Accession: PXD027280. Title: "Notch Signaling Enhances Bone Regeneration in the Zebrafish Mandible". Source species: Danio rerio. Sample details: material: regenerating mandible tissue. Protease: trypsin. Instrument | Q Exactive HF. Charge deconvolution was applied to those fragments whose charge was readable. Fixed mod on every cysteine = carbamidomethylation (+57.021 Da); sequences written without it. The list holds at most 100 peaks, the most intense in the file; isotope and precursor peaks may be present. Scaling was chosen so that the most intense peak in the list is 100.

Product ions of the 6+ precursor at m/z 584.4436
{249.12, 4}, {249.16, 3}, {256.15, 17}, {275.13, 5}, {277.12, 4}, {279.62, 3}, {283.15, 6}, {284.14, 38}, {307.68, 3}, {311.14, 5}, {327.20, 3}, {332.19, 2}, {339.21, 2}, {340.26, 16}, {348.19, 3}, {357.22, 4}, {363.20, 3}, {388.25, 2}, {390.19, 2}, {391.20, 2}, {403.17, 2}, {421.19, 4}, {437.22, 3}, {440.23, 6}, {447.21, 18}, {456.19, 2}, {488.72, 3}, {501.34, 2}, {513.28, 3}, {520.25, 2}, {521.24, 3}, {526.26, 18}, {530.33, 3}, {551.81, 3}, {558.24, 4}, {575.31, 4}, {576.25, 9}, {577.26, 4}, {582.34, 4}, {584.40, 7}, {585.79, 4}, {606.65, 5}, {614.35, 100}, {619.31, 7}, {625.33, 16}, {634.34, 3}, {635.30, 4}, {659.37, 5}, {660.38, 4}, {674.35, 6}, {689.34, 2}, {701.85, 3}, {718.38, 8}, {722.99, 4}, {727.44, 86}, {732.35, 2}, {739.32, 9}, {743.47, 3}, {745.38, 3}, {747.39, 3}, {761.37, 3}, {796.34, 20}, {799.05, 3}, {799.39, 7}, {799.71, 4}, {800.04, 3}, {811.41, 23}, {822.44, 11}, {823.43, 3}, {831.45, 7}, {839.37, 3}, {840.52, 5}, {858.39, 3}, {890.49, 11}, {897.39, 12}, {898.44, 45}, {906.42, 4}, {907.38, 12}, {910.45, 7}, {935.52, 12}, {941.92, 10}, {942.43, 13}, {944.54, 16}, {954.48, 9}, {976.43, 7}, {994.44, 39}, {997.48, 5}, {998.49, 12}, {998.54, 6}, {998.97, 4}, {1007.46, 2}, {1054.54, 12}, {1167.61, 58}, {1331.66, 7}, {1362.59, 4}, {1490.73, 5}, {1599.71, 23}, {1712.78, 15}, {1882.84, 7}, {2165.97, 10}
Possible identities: {"TKPWPWGDGNHSLFHNPHTNALPTGYEGPHH": "very likely"}
Modifications: none
Formula: C160H217N47O44
Calculated mass: 3500.6188 Da
Precursor mass error: -0.2 ppm
Share of listed intensity explained: 15%
Bonds covered: 10 of 30
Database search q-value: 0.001
Protein: Cytochrome c oxidase subunit (cox6a2, Q66I77)
Residues: 73-103
Fragment matches: 275.13: y2-H2O, 279.62: y5-H2O++, 327.20: b3, 390.19: y3, 447.21: y4, 488.72: y9-H2O++, 513.28: b4, 558.24: y5-H2O, 576.25: y5, 739.32: y6, 796.34: y7, 799.05: b21+++, 897.39: y8, 976.43: y9-H2O, 994.44: y9, 1007.46: b9-H2O